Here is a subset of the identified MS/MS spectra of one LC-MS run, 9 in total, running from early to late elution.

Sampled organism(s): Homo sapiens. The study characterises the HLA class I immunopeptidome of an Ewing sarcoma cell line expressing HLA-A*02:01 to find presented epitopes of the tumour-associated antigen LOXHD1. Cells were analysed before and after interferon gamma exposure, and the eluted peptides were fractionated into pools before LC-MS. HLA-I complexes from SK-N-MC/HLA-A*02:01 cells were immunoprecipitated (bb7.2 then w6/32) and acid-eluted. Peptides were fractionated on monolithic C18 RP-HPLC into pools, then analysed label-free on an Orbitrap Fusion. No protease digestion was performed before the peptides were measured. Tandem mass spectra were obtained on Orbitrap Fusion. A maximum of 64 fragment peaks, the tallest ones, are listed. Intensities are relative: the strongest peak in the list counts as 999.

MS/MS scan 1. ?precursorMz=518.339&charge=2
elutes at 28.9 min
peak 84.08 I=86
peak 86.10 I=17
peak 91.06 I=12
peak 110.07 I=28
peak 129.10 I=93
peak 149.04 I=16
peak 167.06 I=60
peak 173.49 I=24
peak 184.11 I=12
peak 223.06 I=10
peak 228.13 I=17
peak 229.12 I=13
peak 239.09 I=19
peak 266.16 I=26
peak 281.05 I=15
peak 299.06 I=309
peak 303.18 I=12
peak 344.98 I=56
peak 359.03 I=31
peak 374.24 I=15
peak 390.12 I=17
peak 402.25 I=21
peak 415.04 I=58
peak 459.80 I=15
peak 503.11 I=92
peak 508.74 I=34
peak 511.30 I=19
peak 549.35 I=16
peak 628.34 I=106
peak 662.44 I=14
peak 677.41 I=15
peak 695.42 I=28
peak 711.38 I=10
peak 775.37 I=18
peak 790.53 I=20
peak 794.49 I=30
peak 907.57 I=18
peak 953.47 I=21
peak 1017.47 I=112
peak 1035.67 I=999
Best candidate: KLVALHKQV (good, 90%)
Elemental formula: C48H86N14O11
Fragment annotation: 84.08 (imm(K-NH3)) | 86.10 (imm(L/I)) | 110.07 (imm(H)) | 228.13 (y2-H2O+) | 229.12 (y2-NH3+) | 374.24 (y3+) | 459.80 (b8++) | 511.30 (y4+) | 662.44 (b6+) | 695.42 (y6+) | 790.53 (b7+) | 794.49 (y7+) | 907.57 (y8+) | 1035.67 (prec+)
Likely also present: QMM(ox)PEVRGA, 2+, precursor 517.74. Ions: 303.18 (y3+) | 402.25 (y4+) | 628.34 (y6+) | 775.37 (y7+)

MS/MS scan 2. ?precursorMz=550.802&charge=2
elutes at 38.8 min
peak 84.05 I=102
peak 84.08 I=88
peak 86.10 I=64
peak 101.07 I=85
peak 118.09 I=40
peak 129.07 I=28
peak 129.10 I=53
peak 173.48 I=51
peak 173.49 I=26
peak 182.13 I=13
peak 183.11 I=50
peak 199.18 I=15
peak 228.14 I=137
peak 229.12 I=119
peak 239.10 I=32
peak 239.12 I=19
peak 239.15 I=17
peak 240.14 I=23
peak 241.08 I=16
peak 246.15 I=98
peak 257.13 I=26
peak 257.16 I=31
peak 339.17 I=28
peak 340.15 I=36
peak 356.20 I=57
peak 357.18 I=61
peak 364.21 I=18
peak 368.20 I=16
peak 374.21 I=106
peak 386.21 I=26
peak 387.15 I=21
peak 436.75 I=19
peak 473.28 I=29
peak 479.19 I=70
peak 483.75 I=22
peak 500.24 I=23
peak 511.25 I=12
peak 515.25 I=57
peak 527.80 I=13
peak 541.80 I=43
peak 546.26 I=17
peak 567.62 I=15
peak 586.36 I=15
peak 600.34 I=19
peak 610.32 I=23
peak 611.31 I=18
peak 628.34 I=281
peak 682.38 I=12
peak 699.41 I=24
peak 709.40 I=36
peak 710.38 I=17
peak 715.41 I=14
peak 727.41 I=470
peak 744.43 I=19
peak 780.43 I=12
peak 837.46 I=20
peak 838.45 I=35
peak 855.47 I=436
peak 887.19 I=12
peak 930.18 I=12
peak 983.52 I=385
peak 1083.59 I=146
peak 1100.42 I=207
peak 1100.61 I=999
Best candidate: KQEELVQQV (firm, 99%)
Elemental formula: C47H81N13O17
Fragment annotation: 84.05 (imm(E-H2O)) | 84.08 (imm(K-NH3)) | 86.10 (imm(L/I)) | 101.07 (imm(Q)) | 118.09 (y1+) | 228.14 (y2-H2O+) | 229.12 (y2-NH3+) | 239.15 (b2-H2O+) | 240.14 (b2-NH3+) | 246.15 (y2+) | 257.13 (internal QQ) | 257.16 (b2+) | 356.20 (y3-H2O+) | 357.18 (y3-NH3+) | 364.21 (b6++) | 368.20 (b3-H2O+) | 374.21 (y3+) | 386.21 (b3+) | 387.15 (internal QEE) | 473.28 (y4+) | 483.75 (b8-NH3++) | 500.24 (internal QEEL) | 515.25 (b4+) | 541.80 (prec-H2O++) | 586.36 (y5+) | 600.34 (a5+) | 610.32 (b5-H2O+) | 611.31 (b5-NH3+) | 628.34 (b5+) | 709.40 (b6-H2O+) | 710.38 (b6-NH3+) | 715.41 (y6+) | 727.41 (b6+) | 837.46 (b7-H2O+) | 838.45 (b7-NH3+) | 855.47 (b7+) | 983.52 (b8+) | 1100.61 (prec+)

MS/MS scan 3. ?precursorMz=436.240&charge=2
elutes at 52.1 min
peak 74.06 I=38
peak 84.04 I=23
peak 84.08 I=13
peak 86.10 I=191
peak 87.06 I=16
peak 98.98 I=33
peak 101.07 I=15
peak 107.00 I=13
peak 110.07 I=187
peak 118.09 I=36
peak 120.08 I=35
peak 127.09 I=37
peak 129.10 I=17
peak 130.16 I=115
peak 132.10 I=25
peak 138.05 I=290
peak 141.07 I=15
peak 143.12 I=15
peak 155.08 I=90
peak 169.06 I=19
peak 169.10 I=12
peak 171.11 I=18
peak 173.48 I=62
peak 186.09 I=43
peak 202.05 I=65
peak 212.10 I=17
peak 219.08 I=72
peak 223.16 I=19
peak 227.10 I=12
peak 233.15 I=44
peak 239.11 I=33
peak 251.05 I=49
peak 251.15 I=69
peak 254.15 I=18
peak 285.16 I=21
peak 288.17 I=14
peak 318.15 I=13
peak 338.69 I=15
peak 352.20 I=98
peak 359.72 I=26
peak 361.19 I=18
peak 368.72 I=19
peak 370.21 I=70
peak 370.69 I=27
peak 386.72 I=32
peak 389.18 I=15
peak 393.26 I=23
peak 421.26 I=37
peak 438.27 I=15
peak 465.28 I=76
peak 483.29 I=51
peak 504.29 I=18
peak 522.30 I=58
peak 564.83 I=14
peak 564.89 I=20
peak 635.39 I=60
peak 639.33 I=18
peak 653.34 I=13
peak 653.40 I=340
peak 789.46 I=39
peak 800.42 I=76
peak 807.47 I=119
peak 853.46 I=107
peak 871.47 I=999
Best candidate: AM(ox)GILHTI (firm, 99%)
Elemental formula: C38H66N10O11S
Fragment annotation: 74.06 (imm(T)) | 86.10 (imm(L/I)) | 110.07 (imm(H)) | 132.10 (y1+) | 155.08 (b2-CH4SO+) | 212.10 (b3-CH4SO+) | 219.08 (b2+) | 233.15 (y2+) | 318.15 (internal M(ox)GI) | 352.20 (y3-H2O+) | 361.19 (a4+) | 370.21 (y3+) | 370.69 (b7++) | 389.18 (b4+) | 421.26 (internal GILH) | 438.27 (b5-CH4SO+) | 465.28 (y4-H2O+) | 483.29 (y4+) | 635.39 (y6-H2O+) | 639.33 (b6+) | 653.40 (y6+) | 800.42 (y7+) | 871.47 (prec+)

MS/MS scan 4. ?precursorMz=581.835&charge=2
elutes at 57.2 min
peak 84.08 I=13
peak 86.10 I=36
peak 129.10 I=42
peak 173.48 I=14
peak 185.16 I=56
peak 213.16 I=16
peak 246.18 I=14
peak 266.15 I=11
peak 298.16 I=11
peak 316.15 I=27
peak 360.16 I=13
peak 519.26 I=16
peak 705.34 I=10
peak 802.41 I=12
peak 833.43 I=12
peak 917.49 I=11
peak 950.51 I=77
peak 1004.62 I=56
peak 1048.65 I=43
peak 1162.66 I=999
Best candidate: LVNEKFWKV (good, 90%)
Elemental formula: C57H87N13O13
Fragment annotation: 84.08 (imm(K-NH3)) | 86.10 (imm(L/I)) | 185.16 (a2+) | 213.16 (b2+) | 246.18 (y2+) | 917.49 (b7+) | 950.51 (y7+) | 1162.66 (prec+)

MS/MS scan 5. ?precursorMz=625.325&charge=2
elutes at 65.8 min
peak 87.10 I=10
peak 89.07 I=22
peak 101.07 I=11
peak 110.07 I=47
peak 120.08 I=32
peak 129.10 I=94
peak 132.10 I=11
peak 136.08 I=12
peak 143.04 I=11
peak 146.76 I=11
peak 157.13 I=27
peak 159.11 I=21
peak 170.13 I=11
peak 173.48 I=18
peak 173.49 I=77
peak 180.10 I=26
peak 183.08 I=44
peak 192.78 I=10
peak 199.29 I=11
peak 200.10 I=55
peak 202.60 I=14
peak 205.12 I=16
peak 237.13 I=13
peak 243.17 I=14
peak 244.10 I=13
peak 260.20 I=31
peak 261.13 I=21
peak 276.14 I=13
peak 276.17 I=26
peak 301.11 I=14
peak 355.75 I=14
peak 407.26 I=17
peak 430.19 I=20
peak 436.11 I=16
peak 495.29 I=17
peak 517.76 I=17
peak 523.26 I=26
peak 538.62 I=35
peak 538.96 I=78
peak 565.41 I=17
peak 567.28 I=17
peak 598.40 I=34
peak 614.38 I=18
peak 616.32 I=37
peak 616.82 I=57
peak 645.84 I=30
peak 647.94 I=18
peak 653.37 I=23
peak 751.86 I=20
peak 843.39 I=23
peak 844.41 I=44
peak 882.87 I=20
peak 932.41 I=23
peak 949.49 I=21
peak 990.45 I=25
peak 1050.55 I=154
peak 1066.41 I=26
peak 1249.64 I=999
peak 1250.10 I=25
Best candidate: AQTEQGDIFKI (firm, 99%)
Elemental formula: C55H88N14O19
Fragment annotation: 101.07 (imm(Q)) | 120.08 (imm(F)) | 132.10 (y1+) | 183.08 (b2-NH3+) | 200.10 (b2+) | 243.17 (y2-NH3+) | 260.20 (y2+) | 301.11 (internal QGD) | 407.26 (y3+) | 430.19 (b4+) | 616.32 (prec-H2O++) | 616.82 (prec-NH3++) | 843.39 (b8+) | 949.49 (y8+) | 990.45 (b9+) | 1050.55 (y9+) | 1249.64 (prec+)

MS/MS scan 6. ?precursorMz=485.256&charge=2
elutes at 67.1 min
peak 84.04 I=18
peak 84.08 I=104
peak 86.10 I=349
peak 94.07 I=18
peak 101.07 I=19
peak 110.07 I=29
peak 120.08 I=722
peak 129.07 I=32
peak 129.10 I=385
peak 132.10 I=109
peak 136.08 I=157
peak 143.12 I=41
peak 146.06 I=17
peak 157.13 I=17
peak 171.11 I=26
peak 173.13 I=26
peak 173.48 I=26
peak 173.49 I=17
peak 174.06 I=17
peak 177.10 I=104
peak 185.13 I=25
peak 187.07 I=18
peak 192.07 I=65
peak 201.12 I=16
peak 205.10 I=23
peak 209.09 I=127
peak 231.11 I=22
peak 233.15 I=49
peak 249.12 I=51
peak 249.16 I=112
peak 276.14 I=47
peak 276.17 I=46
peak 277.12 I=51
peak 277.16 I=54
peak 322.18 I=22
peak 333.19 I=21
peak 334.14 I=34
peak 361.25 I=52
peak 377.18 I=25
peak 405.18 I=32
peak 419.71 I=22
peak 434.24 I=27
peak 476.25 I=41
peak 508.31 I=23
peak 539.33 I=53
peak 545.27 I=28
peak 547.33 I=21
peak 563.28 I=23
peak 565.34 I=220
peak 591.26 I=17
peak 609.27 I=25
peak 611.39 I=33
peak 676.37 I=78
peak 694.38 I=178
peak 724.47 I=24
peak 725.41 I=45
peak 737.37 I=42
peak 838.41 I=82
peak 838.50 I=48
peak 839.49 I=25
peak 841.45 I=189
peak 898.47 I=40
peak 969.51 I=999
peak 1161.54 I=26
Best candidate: AGFEGFKTL (firm, 99%)
Elemental formula: C46H68N10O13
Fragment annotation: 84.04 (imm(E-H2O)) | 84.08 (imm(K-NH3)) | 86.10 (imm(L/I)) | 101.07 (a2+) | 120.08 (imm(F)) | 129.07 (b2+) | 132.10 (y1+) | 177.10 (internal GF-CO) | 187.07 (internal EG) | 205.10 (internal GF) | 233.15 (y2+) | 249.12 (internal FE-CO) | 276.14 (b3+) | 276.17 (internal FK) | 277.12 (internal FE) | 333.19 (internal GFK) | 334.14 (internal GFE) | 361.25 (y3+) | 377.18 (a4+) | 405.18 (b4+) | 419.71 (b8++) | 434.24 (internal GFKT) | 476.25 (prec-H2O++) | 508.31 (y4+) | 547.33 (y5-H2O+) | 565.34 (y5+) | 591.26 (b6-H2O+) | 609.27 (b6+) | 676.37 (y6-H2O+) | 694.38 (y6+) | 737.37 (b7+) | 838.41 (b8+) | 841.45 (y7+) | 898.47 (y8+) | 969.51 (prec+)

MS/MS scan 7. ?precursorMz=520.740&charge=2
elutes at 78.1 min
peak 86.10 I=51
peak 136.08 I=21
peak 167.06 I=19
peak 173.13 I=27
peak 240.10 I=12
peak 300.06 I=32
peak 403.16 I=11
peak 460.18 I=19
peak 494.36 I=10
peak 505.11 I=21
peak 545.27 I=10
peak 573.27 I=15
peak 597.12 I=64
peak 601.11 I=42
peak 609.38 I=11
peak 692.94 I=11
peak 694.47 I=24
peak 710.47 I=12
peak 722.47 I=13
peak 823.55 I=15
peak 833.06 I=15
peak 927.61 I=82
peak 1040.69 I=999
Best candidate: (pyro)-QQYGIQYSA (good, 90%)
Elemental formula: C47H65N11O16
Fragment annotation: 86.10 (imm(L/I)) | 136.08 (imm(Y)) | 240.10 (b2+) | 403.16 (b3+) | 460.18 (b4+) | 545.27 (a5+) | 573.27 (b5+)

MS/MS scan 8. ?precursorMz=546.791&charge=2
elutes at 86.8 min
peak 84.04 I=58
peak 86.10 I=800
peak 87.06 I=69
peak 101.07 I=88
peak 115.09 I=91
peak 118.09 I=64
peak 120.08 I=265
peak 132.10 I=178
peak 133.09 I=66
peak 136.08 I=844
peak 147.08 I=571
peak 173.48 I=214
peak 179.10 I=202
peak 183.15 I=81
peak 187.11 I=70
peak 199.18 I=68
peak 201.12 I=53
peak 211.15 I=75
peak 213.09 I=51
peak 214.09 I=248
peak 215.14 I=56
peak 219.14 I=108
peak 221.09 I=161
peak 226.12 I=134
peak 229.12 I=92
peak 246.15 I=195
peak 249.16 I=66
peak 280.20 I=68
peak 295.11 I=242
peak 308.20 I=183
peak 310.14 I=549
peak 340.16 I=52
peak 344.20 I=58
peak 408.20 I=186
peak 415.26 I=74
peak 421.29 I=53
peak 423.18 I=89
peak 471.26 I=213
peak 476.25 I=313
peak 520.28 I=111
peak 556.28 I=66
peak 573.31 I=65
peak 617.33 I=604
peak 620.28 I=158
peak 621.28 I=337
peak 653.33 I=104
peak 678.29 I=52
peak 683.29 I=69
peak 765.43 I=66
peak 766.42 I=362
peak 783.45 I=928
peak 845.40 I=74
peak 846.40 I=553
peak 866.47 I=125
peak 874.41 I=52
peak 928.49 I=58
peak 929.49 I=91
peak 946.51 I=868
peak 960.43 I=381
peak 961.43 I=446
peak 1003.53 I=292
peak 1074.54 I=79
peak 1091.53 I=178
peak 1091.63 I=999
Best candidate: LTFNPPIYGA (firm, 99%)
Elemental formula: C53H77N11O14
Fragment annotation: 86.10 (imm(L/I)) | 87.06 (imm(N)) | 120.08 (imm(F)) | 136.08 (imm(Y)) | 147.08 (y2+) | 183.15 (internal PI-CO) | 211.15 (internal PI) | 215.14 (b2+) | 221.09 (internal YG) | 308.20 (internal PPI) | 310.14 (y3+) | 344.20 (b3-H2O+) | 471.26 (internal PPIY) | 476.25 (b4+) | 520.28 (y5+) | 556.28 (b5-NH3+) | 573.31 (b5+) | 617.33 (y6+) | 653.33 (b6-NH3+) | 765.43 (b7-H2O+) | 766.42 (b7-NH3+) | 783.45 (b7+) | 928.49 (b8-H2O+) | 929.49 (b8-NH3+) | 946.51 (b8+) | 1003.53 (b9+)

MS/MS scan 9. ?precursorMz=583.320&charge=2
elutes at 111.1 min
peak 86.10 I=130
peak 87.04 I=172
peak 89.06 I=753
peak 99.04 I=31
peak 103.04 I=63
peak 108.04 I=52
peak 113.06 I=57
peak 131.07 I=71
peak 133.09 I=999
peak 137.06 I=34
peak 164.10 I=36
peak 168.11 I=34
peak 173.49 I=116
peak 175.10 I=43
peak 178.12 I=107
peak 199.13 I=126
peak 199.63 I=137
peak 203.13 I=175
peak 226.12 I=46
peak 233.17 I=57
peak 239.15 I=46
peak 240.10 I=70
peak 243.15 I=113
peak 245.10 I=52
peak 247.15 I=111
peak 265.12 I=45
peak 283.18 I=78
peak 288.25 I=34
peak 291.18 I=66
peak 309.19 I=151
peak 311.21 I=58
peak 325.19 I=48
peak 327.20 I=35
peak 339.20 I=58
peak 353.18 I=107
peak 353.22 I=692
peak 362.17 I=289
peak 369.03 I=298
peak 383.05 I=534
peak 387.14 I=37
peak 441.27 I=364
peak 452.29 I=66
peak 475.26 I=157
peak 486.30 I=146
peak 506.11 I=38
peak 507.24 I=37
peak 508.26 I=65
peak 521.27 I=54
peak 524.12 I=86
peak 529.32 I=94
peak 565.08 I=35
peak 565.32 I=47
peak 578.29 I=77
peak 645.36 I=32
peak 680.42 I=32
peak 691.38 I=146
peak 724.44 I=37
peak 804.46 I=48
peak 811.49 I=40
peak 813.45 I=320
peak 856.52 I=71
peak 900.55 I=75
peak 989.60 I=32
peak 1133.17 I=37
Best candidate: (pyro)-QQLPAGILPM(ox)V (firm, 99%)
Elemental formula: C53H88N12O15S
Fragment annotation: 86.10 (imm(L/I)) | 240.10 (b2+) | 265.12 (y2+) | 325.19 (a3+) | 353.18 (b3+) | 362.17 (y3+) | 475.26 (y4+) | 521.27 (b5+) | 578.29 (b6+) | 645.36 (y6+) | 691.38 (b7+) | 804.46 (b8+) | 813.45 (y8+)